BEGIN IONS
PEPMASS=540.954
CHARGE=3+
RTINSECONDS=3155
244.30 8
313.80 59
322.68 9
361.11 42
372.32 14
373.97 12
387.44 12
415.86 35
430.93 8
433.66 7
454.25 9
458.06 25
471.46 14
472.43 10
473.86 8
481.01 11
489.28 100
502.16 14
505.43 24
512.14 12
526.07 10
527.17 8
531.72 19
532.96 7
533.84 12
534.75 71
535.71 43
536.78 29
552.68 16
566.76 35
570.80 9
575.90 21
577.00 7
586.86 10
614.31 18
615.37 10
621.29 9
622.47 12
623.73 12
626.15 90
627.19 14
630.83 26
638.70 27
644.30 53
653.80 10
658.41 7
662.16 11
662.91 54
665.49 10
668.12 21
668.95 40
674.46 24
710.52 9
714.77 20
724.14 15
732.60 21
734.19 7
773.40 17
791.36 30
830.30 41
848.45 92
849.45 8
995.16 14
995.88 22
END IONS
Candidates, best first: {"[+229.1629]-EVWFGFHQSVR": "confident"}
Modifications: a TMT 6/10/11-plex tag on the N-terminus; Matched intensity: 49%; Bonds covered: 9 of 10; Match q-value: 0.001; Observed mass: 1619.840 Da; Order not fixed by the main ion series: E1-V2
Ion assignments: 489.28 y4 or y8^2; 848.45 b5; 626.15 y5; 313.80 y5^2; 644.30 b3; 361.11 y3; 830.30 y7; 566.76 b7^2; 415.86 y7^2; 791.36 b4; 630.83 b8^2; 458.06 b2; 674.46 b9^2; 773.40 y6 or b4-H2O; 724.14 b10^2; 627.19 y5+i; 387.44 y6^2; 849.45 b5+i

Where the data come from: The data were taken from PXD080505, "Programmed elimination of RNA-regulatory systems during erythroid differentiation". Organisms in this study: Homo sapiens and Mus musculus. Sample conditions: material: sorted blood reticulocytes; method: TMT multiplexed, SPS-MS3 with FAIMS; fraction: BPRP fraction 03. The proteins were cleaved with trypsin. The peptide ions were fragmented by CID. The fragment scans are low resolution (about ±0.5 m/z).